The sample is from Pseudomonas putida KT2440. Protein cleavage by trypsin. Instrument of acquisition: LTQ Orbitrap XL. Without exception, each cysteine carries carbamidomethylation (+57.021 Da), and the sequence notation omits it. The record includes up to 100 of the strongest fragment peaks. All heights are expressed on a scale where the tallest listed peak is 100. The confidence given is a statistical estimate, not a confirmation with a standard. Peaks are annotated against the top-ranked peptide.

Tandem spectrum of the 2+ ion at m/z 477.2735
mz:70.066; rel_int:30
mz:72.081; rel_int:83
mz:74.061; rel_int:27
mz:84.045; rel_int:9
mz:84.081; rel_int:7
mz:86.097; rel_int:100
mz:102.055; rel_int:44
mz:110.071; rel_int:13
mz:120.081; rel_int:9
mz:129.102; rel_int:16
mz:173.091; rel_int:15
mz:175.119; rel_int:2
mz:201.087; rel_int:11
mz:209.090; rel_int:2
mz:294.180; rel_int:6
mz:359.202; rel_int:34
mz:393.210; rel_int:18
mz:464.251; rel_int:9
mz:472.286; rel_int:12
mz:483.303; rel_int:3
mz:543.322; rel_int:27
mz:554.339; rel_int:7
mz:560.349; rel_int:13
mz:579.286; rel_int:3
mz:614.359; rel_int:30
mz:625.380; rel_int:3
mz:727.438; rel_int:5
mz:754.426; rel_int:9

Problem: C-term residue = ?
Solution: It is arginine (R).

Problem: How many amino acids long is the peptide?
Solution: It contains 9 residues.

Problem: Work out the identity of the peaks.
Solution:
175.119 → y1
359.202 → y3
472.286 → y4
543.322 → y5
614.359 → y6
727.438 → y7
209.090 → b2-18
393.210 → b4-18
464.251 → b5-18
102.055 → a1
70.066 → imm(P)
84.045 → imm(E-18)
86.097 → imm(L/I)

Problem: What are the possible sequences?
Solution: EPIAAIPSR, 99%

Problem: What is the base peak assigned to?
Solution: The m/z 86.097 peak is imm(L/I), meaning the immonium ion of leucine or isoleucine.

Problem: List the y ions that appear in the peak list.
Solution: y1, y3, y4, y5, y6 and y7.